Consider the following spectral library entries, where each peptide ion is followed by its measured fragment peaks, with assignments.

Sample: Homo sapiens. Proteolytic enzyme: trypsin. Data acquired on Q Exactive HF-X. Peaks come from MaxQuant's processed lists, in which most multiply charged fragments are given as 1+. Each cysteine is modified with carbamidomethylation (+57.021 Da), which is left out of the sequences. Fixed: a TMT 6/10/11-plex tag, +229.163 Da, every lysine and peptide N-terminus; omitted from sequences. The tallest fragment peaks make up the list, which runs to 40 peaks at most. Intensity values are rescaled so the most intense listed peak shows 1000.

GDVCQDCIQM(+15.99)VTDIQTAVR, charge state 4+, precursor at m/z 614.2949
Masse 101.071 Int. 51 [imm. Q],
Masse 116.016 Int. 40,
Masse 133.043 Int. 116 [imm. C(cam)],
Masse 175.119 Int. 152 [y1],
Masse 230.170 Int. 102 [whole tag],
Masse 276.066 Int. 30,
Masse 345.225 Int. 30 [y3],
Masse 402.219 Int. 194 [b2],
Masse 446.272 Int. 76 [y4],
Masse 501.287 Int. 184 [b3],
Masse 518.314 Int. 43,
Masse 557.378 Int. 53,
Masse 570.309 Int. 42,
Masse 574.331 Int. 76 [y5],
Masse 644.450 Int. 43,
Masse 661.318 Int. 84 [b4],
Masse 670.460 Int. 36,
Masse 687.415 Int. 60 [y6],
Masse 729.539 Int. 109,
Masse 757.534 Int. 98,
Masse 802.443 Int. 50 [y7],
Masse 814.555 Int. 32,
Masse 830.586 Int. 102,
Masse 858.582 Int. 137,
Masse 903.490 Int. 63 [y8],
Masse 904.404 Int. 52 [b6],
Masse 982.605 Int. 38,
Masse 983.608 Int. 86,
Masse 1130.694 Int. 114,
Masse 1142.730 Int. 32,
Masse 1171.729 Int. 107,
Masse 1201.733 Int. 35,
Masse 1341.835 Int. 155,
Masse 1359.800 Int. 34,
Masse 1440.903 Int. 63,
Masse 1460.848 Int. 34,
Masse 1684.057 Int. 343,
Masse 1797.155 Int. 75,
Masse 1823.164 Int. 77,
Masse 1841.183 Int. 1000
Probability: 99%